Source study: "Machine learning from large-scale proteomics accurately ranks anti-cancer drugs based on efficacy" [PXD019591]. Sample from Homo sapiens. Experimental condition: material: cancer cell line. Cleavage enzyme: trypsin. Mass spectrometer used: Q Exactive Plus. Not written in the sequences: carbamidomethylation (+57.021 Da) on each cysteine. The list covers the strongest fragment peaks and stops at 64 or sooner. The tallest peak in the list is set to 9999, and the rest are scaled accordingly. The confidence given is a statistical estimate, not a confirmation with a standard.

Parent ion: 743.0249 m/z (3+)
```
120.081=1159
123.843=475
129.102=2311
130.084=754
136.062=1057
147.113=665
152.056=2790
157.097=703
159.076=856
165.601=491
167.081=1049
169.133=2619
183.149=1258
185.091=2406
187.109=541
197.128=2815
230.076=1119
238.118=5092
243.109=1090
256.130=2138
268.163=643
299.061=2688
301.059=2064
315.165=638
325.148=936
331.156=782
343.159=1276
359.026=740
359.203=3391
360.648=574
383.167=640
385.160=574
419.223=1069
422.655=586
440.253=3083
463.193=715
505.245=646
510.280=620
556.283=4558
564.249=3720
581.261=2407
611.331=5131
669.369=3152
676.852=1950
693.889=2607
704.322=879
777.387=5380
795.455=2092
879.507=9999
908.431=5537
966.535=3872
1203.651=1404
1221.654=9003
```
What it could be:
1) T(+79.97)PGNQTPVMPSASPILHSQGK (possible)
2) TPGNQT(+79.97)PVMPSASPILHSQGK (possible)
Species: Homo sapiens
Neutral mass: 2226.053 Da
Fragment assignments (top candidate): {"879.507": "y8", "1221.654": "y12", "908.431": "b9-H3PO4", "777.387": "b8-H3PO4", "611.331": "y12++", "238.118": "b3-H3PO4", "556.283": "y5", "966.535": "y9", "669.369": "y6", "440.253": "y8++", "197.128": "internal-PV", "169.133": "internal-PV-CO", "581.261": "b6-H3PO4", "185.091": "internal-PS", "129.102": "y1-H2O", "256.130": "internal-PSA", "676.852": "y13++", "1203.651": "y12-H2O", "343.159": "internal-PSAS", "243.109": "internal-NQ", "419.223": "y4", "167.081": "internal-PS-H2O", "159.076": "internal-SA", "130.084": "y1-NH3", "157.097": "internal-PS-CO", "147.113": "y1", "315.165": "y3-NH3", "510.280": "y10-H2O++", "187.109": "y2-NH3"}